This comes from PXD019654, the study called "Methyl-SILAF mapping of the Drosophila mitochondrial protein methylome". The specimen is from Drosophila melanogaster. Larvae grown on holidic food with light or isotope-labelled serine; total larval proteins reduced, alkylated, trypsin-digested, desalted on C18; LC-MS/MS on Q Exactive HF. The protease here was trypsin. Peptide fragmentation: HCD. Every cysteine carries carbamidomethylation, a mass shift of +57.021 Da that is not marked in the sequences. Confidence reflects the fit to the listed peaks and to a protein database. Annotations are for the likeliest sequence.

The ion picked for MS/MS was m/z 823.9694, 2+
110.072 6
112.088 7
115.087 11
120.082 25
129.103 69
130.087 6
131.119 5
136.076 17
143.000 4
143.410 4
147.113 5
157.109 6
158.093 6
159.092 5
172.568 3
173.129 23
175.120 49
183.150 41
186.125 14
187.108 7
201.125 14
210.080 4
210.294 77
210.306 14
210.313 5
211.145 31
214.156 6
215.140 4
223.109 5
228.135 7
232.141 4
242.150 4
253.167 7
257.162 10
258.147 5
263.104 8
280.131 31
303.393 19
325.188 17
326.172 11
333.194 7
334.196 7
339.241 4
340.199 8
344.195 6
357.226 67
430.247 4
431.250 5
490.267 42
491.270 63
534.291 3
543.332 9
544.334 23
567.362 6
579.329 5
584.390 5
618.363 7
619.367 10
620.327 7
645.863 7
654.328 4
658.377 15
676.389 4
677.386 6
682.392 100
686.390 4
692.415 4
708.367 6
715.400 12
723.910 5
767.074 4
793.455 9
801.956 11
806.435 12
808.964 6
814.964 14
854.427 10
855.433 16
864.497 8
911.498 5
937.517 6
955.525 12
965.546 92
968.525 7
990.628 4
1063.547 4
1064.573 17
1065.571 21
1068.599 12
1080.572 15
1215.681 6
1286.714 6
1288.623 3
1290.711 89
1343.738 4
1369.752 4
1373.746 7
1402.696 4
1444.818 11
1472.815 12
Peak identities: {"b6": 682.39, "y9": 965.55, "y12": 1290.71, "b3": 357.23, "y1": 175.12, "internal-PL-CO": 183.15, "internal-PL": 211.15, "F immonium": 120.08, "a2": 173.13, "y10": 1080.57, "b2": 201.13, "p-H2O++": 814.96, "b14": 1472.82, "b10": 1068.60, "b9": 955.53, "y13-NH3++": 715.40, "internal-PLD": 326.17, "a14": 1444.82, "y2-NH3": 257.16, "y7": 793.46, "b3-NH3": 340.20, "y8": 864.50, "R-NH3 immonium": 112.09, "y12++": 645.86, "internal-SV": 187.11, "b13": 1373.75, "y1-H2O": 157.11, "b12": 1286.71, "b5": 567.36, "b11": 1215.68, "b9-H2O": 937.52, "y1-NH3": 158.09, "y3-NH3": 344.20, "y5": 579.33, "y13++": 723.91, "internal-ASV": 258.15, "y6": 692.42, "y10-NH3": 1063.55, "internal-TI": 215.14}
Best match: SIRPLDTATIFASVR - 99%
Molecular formula: C73H123N21O22 | Error: +5.5 ppm | Share of listed intensity explained: 51% | Cleavages seen: 12 of 14 | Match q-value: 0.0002 | Taxon: Drosophila melanogaster